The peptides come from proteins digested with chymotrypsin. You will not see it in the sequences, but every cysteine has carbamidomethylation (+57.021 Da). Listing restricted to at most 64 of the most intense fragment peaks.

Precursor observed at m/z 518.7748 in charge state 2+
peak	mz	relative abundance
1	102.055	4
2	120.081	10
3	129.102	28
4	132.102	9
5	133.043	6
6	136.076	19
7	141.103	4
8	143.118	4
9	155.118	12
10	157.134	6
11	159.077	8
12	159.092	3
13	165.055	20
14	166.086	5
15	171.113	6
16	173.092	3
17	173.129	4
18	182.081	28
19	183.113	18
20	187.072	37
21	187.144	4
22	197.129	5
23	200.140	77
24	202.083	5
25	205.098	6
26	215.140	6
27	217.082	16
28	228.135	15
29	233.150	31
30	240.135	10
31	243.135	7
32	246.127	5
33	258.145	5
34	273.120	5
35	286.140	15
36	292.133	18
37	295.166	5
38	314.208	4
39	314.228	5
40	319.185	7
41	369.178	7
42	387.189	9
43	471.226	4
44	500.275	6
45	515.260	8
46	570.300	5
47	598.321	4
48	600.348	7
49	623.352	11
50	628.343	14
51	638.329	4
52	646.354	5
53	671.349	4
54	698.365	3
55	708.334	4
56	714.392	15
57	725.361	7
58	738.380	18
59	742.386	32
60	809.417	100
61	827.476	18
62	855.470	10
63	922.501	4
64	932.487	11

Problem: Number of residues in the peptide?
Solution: Its length is 9 residues.

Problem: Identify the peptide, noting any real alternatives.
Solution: NLADRTAIY
Confidence: confident
Other possibilities: -

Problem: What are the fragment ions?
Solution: 136.08 [imm(Y)], 159.08 [int AD-CO], 173.09 [int TA], 182.08 [y1], 187.07 [int AD], 200.14 [a2], 228.14 [b2], 295.17 [y2], 570.30 [b5], 623.35 [y5], 671.35 [b6], 714.39 [a7], 725.36 [b7-NH3], 738.38 [y6], 742.39 [b7], 809.42 [y7], 827.48 [a8], 855.47 [b8], 922.50 [y8]

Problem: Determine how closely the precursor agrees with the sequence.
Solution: The computed m/z is 518.7747; the error is therefore +0.1 ppm.

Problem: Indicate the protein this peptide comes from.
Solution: Pre-RNA processing 21 (prp-21, G5ECL3), residues 636 to 644.